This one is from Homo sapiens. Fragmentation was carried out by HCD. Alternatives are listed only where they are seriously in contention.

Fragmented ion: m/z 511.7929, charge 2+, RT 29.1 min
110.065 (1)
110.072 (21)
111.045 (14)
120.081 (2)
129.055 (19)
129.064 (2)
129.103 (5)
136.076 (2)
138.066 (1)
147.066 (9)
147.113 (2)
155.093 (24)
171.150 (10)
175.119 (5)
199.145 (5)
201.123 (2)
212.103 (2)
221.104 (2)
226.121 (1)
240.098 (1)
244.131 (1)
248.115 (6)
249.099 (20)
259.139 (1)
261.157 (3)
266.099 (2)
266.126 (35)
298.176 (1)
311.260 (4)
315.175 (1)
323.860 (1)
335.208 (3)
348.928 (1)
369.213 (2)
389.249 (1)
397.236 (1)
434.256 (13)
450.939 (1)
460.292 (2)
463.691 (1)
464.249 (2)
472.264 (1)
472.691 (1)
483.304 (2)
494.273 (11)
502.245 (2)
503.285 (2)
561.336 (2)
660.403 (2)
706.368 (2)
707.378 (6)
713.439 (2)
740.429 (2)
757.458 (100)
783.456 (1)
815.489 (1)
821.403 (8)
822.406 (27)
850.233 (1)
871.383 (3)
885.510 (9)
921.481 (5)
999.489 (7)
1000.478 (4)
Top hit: HQPVTAITR [confident]
Modifications: none
Formula: C44H75N15O13
Mass error: +4.3 ppm
Bonds covered: 7 of 8
Order not shown by the fragments: I7-T8
Fragment assignments: 110.072 (Imm-H) | 175.119 (y1) | 201.123 (int. VT) | 226.121 (int. QP) | 248.115 (b2-H2O) | 249.099 (b2-NH3) | 259.139 (y2-NH3) | 266.126 (b2) | 298.176 (int. PVT) | 369.213 (int. PVTA) | 389.249 (y3) | 434.256 (y8-H2O²⁺) | 460.292 (y4) | 503.285 (parent-NH3²⁺) | 561.336 (y5) | 660.403 (y6) | 740.429 (y7-NH3) | 757.458 (y7) | 885.510 (y8)